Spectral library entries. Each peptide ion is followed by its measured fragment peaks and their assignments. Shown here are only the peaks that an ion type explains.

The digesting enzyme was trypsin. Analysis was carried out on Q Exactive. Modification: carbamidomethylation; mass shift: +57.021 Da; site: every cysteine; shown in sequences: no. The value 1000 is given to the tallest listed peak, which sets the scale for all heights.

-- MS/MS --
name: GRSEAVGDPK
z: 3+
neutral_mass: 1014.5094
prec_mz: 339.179
MZ & rel. int. & Ion \\
102.0553 & 45 & Imm-E \\
129.1024 & 336 & y1-H2O \\
130.0865 & 111 & y1-NH3 \\
147.1134 & 245 & y1 \\
197.1037 & 91 & b2-NH3 \\
214.1301 & 60 & b2 \\
226.1554 & 138 & y2-H2O \\
244.1655 & 1000 & y2 \\
273.1666 & 74 & a3 \\
301.1626 & 45 & b3 \\
402.2086 & 229 & a4 \\
416.2151 & 76 & y4 \\
430.2045 & 535 & b4 \\
473.2468 & 174 & a5 \\
501.2435 & 395 & b5 \\
Match probability: 99%

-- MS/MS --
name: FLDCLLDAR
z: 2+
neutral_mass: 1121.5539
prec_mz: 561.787
MZ & rel. int. & Ion \\
112.0874 & 10 & Imm-R-NH3 \\
120.0815 & 1000 & Imm-F \\
133.0437 & 23 & Imm-C(cam) \\
158.0927 & 35 & y1-NH3 \\
159.0771 & 11 & int(DA-CO) \\
175.1196 & 92 & y1 \\
187.0725 & 10 & int(DA) \\
229.1292 & 22 & y2-NH3 \\
233.1656 & 320 & a2 \\
246.1298 & 34 & int(CL-CO) \\
246.1565 & 489 & y2 \\
248.0713 & 13 & int(DC-CO) \\
261.1600 & 58 & b2 \\
274.1234 & 16 & int(CL) \\
276.0656 & 82 & int(DC) \\
344.1573 & 17 & y3-NH3 \\
361.1862 & 47 & y3 \\
376.1885 & 26 & b3 \\
389.1504 & 63 & int(LDC) \\
457.2445 & 16 & y4-NH3 \\
474.2712 & 80 & y4 \\
502.2368 & 19 & int(LDCL) \\
587.3547 & 83 & y5 \\
730.3597 & 15 & y6-NH3 \\
747.3846 & 207 & y6 \\
845.3931 & 20 & y7-NH3 \\
862.4114 & 401 & y7 \\
975.4894 & 61 & y8 \\
Match probability: 99%

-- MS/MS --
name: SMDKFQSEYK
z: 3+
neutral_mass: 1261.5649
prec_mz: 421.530
MZ & rel. int. & Ion \\
101.0716 & 22 & Imm-Q \\
101.1082 & 15 & Imm-K \\
102.0553 & 59 & Imm-E \\
120.0813 & 251 & Imm-F \\
129.1024 & 1000 & y1-H2O \\
130.0866 & 212 & y1-NH3 \\
136.0761 & 377 & Imm-Y \\
147.1129 & 295 & y1 \\
191.0852 & 262 & a2 \\
219.0796 & 20 & b2 \\
292.1658 & 23 & y2-H2O \\
310.1762 & 280 & y2 \\
363.1639 & 16 & int(FQS) \\
391.1969 & 37 & int(DKF) \\
439.2204 & 20 & y3 \\
514.2444 & 17 & y8-NH3(2+) \\
526.2526 & 158 & y4 \\
636.3026 & 15 & y5-H2O \\
637.2847 & 72 & y5-NH3 \\
654.3070 & 63 & y5 \\
801.3767 & 234 & y6 \\
Match probability: 99%

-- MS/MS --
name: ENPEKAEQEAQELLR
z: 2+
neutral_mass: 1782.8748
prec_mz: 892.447
MZ & rel. int. & Ion \\
175.1189 & 232 & y1 \\
199.1073 & 174 & int(PE-CO) \\
226.0816 & 84 & b2-H2O \\
227.1021 & 343 & int(PE) \\
244.0919 & 183 & b2 \\
323.1350 & 39 & b3-H2O \\
324.1166 & 47 & b3-NH3 \\
337.1866 & 49 & int(PEK-H2O) \\
355.1968 & 181 & int(PEK) \\
729.4241 & 198 & y6 \\
858.4645 & 85 & y7 \\
986.5239 & 264 & y8 \\
1115.5669 & 420 & y9 \\
1186.6049 & 1000 & y10 \\
1314.6981 & 274 & y11 \\
1540.7932 & 240 & y13 \\
Match probability: 99%